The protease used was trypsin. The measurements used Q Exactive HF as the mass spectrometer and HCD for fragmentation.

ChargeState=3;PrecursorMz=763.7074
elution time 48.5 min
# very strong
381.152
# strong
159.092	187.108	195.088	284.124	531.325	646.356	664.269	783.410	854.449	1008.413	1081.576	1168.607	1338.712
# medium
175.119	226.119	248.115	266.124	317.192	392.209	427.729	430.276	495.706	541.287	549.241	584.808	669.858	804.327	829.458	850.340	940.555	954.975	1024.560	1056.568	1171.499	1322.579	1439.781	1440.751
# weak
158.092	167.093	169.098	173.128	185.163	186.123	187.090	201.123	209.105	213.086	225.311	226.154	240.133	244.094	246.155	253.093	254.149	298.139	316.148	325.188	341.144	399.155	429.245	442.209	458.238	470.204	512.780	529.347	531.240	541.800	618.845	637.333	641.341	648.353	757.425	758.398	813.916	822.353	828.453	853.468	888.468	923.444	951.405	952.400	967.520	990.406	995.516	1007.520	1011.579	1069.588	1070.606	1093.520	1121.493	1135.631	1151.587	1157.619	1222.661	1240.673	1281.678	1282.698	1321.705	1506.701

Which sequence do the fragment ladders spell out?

The 3+ precursor at m/z 763.7074 corresponds to a neutral mass of 2288.100 Da.

y ladder, starting at 19.018 for water plus a proton, read from the C-terminus:
y1 175.119: +156.101 = R
y2 246.155: +71.036 = A
y3 317.192: +71.037 = A
y4 430.276: +113.084 = L/I
y5 531.325: +101.049 = T
y6 646.356: +115.031 = D
y7 783.410: +137.054 = H
y8 854.449: +71.039 = A
y9 967.520: +113.071 = L/I
y10 1024.560: +57.040 = G
y11 1081.576: +57.016 = G
y12 1168.607: +87.031 = S
y13 1281.678: +113.071 = L/I
y14 1338.712: +57.034 = G
End of the y ladder to MH+: 950.40 = an unresolved gap

Stepping through the b ions from the N-terminus, beginning from a proton (1.007):
b2 195.088: +194.081 = tentatively G + H, order unknown
b3 266.124: +71.036 = A
b4 381.152: +115.028 = D
b6 549.241: +168.089 = tentatively A + P, order unknown
b7 664.269: +115.028 = D
b8 850.340: +186.071 = W
b9 951.405: +101.065 = T
b10 1008.413: +57.008 = G
b11 1121.493: +113.080 = L/I
b? 1322.579: +201.086 = tentatively N + S, order unknown
b? 1506.701: +184.122 = tentatively A + L/I, order unknown

Result: (194.081 Da)AD(168.089 Da)DWTGLSGGLAHDTLAAR, incomplete where a mass is shown. I and L are not distinguished.

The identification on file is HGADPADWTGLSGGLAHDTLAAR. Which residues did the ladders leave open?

194.081 = HG (calculated 194.080)
168.089 = PA (calculated 168.090)
The peptide's calculated mass is 2288.093 Da.

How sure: 99%
Explained peaks: y1-NH3 (158.092), Imm-W (159.092), a2 (167.093), internal PA (169.098), internal LS-CO (173.128), y1 (175.119), b2 (195.088), internal LS (201.123), internal AH (209.105), internal DP (213.086), internal GAD (244.094), y2 (246.155), b3-H2O (248.115), internal HD (253.093), b3 (266.124), internal ADP (284.124), y3 (317.192), internal GADP (341.144), b4 (381.152), y7++ (392.209), y8++ (427.729), y4 (430.276), internal WTGL (458.238), internal PADW (470.204), b10-H2O++ (495.706), y10++ (512.780), y5 (531.325), y11++ (541.287), b6 (549.241), y12++ (584.808), y13++ (641.341), y6 (646.356), b7 (664.269), y14++ (669.858), y7 (783.410), a8 (822.353), b8 (850.340), y8 (854.449), b9 (951.405), y19++ (954.975), y9 (967.520), b10-H2O (990.406), y10-NH3 (1007.520), b10 (1008.413), y10 (1024.560), y11 (1081.576), b11 (1121.493), y12-NH3 (1151.587), y12 (1168.607), y13 (1281.678), y14-NH3 (1321.705), b14 (1322.579), y14 (1338.712), y15 (1439.781), b16 (1506.701)